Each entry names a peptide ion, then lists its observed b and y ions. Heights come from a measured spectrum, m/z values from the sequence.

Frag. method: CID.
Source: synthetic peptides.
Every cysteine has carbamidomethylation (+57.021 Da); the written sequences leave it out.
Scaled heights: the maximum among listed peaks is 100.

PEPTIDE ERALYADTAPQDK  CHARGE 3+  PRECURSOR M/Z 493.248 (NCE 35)
147.113 1 y1
244.129 2 y4 2+
262.140 1 y2
279.648 1 y5 2+
286.151 1 b2
317.171 1 b5 2+
330.172 2 y6 2+
352.690 5 b6 2+
357.188 1 b3
387.685 4 y7 2+
390.198 1 y3
410.203 3 b7 2+
423.204 1 y8 2+
460.727 15 b8 2+
470.272 2 b4
487.251 100 y4
496.246 1 b9 2+
504.735 1 y9 2+
544.772 1 b10 2+
558.288 6 y5
561.277 1 y10 2+
596.796 1 y11 2+
608.801 1 b11 2+
633.336 3 b5
659.336 3 y6
666.315 1 b12 2+
674.846 1 y12 2+
704.373 4 b6
774.363 2 y7
819.400 2 b7
845.400 1 y8
920.447 1 b8
991.484 1 b9
1088.537 1 b10

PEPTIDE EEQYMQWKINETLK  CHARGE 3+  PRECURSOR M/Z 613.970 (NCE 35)
181.126 1 y3 2+
259.092 1 b2
260.197 1 y2
302.669 1 y5 2+
359.211 1 y6 2+
361.245 1 y3
387.151 1 b3
423.258 10 y7 2+
490.287 2 y4
516.298 17 y8 2+
550.214 1 b4
562.247 1 b8 2+
580.327 50 y9 2+
604.330 11 y5
645.847 100 y10 2+
681.255 1 b5
717.414 9 y6
727.379 95 y11 2+
740.332 1 b11 2+
790.856 1 b12 2+
791.408 23 y12 2+
809.313 1 b6
845.509 1 y7
855.930 1 y13 2+
995.393 1 b7
1031.588 1 y8

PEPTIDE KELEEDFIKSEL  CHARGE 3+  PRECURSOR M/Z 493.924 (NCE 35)
186.118 1 b3 2+
258.145 1 b2
261.145 2 y2
295.181 5 y5 2+
348.177 3 y3
368.716 11 y6 2+
371.229 5 b3
372.674 9 b6 2+
426.229 3 y7 2+
446.208 19 b7 2+
476.271 38 y4
500.271 4 b4
502.750 5 b8 2+
555.272 1 y9 2+
566.798 3 b9 2+
589.356 29 y5
610.314 2 b10 2+
611.814 2 y10 2+
629.314 6 b5
674.835 100 b11 2+
676.335 14 y11 2+
736.424 4 y6
744.341 21 b6
851.451 1 y7
891.409 8 b7
1004.494 1 b8

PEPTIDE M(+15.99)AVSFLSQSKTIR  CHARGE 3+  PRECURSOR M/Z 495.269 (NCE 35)
175.119 3 y1
195.129 1 y3 2+
219.080 18 b2
259.176 2 y4 2+
288.203 1 y2
302.692 1 y5 2+
318.148 22 b3
389.251 5 y3
405.180 3 b4
410.238 14 y7 2+
517.346 2 y4
540.314 14 y9 2+
548.279 2 b10 2+
552.249 1 b5
583.830 85 y10 2+
598.803 10 b11 2+
604.378 13 y5
633.364 100 y11 2+
655.345 1 b12 2+
665.333 2 b6
668.883 26 y12 2+
732.436 1 y6
752.365 1 b7
819.468 1 y7
880.423 1 b8
932.552 1 y8
1095.550 1 b10
1196.598 1 b11

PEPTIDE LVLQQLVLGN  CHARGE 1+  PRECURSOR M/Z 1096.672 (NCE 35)
454.302 2 b4
515.319 1 y5
582.361 8 b5
643.377 1 y6
695.445 19 b6
771.436 4 y7
794.513 64 b7
884.520 8 y8
907.598 100 b8
964.619 46 b9
983.588 1 y9

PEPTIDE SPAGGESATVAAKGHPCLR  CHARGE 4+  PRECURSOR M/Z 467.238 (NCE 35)
175.119 1 y1
185.092 12 b2
228.120 1 y5 3+
247.127 1 y6 3+
256.129 9 b3
273.147 40 y4 2+
288.203 2 y2
289.825 1 y7 3+
313.151 4 b4
313.504 4 y8 3+
337.184 6 y9 3+
341.676 1 y5 2+
403.889 10 y11 3+
427.568 2 y12 3+
434.235 4 y7 2+
441.221 17 b15 3+
448.234 6 y3
456.579 6 y13 3+
473.572 1 b16 3+
499.593 5 y14 3+
505.272 39 y9 2+
518.600 24 y15 3+
537.607 100 y16 3+
545.286 14 y4
554.806 27 y10 2+
564.288 2 b13 2+
564.611 2 b18 3+
586.247 2 b7
592.799 1 b14 2+
605.330 23 y11 2+
640.848 8 y12 2+
657.284 3 b8
661.328 19 b15 2+
682.345 1 y5
684.364 17 y13 2+
739.367 2 y6
748.886 2 y14 2+
758.332 3 b9
777.396 4 y15 2+
789.870 1 b17 2+
805.907 4 y16 2+
841.426 1 y17 2+
846.412 1 b18 2+
857.400 1 b10
867.462 1 y7
928.437 1 b11
938.499 1 y8
999.474 1 b12
1009.536 1 y9
1127.569 1 b13

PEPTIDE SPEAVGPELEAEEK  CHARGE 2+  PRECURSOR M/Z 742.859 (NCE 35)
276.155 2 y2
314.135 6 b3
385.172 14 b4
405.198 1 y3
424.206 1 y7 2+
472.732 1 y8 2+
476.235 4 y4
484.240 25 b5
501.243 1 y9 2+
541.262 11 b6
550.777 2 y10 2+
586.296 1 y11 2+
605.278 4 y5
638.314 1 b7
650.817 2 y12 2+
699.343 3 y13 2+
718.362 3 y6
767.357 1 b8
847.404 1 y7
880.441 2 b9
944.457 36 y8
1001.479 100 y9
1009.484 3 b10
1080.521 1 b11
1100.547 22 y10
1171.584 8 y11
1209.563 3 b12
1300.627 2 y12
1338.606 1 b13

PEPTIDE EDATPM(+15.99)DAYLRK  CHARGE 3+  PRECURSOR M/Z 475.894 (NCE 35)
147.113 1 y1
208.653 1 y3 2+
245.077 1 b2
290.184 1 y4 2+
303.214 1 y2
316.114 1 b3
325.703 1 y5 2+
383.216 2 y6 2+
416.298 1 y3
417.162 1 b4
456.734 2 y7 2+
505.260 100 y8 2+
514.214 1 b5
555.784 13 y9 2+
579.361 1 y4
591.303 6 y10 2+
640.285 1 b11 2+
661.250 1 b6
765.425 2 y6
912.461 1 y7

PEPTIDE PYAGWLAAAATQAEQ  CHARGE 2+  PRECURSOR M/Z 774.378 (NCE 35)
261.123 1 b2
276.119 3 y2
332.160 2 b3
347.156 11 y3
389.182 1 b4
475.215 14 y4
575.261 15 b5
576.262 56 y5
647.299 75 y6
688.345 28 b6
718.337 65 y7
759.382 35 b7
789.374 24 y8
830.420 72 b8
860.411 27 y9
901.457 100 b9
972.494 67 b10
973.495 44 y10
1073.542 19 b11
1159.574 2 y11
1201.600 22 b12
1216.596 4 y12
1272.637 11 b13
1287.633 1 y13
1401.680 26 b14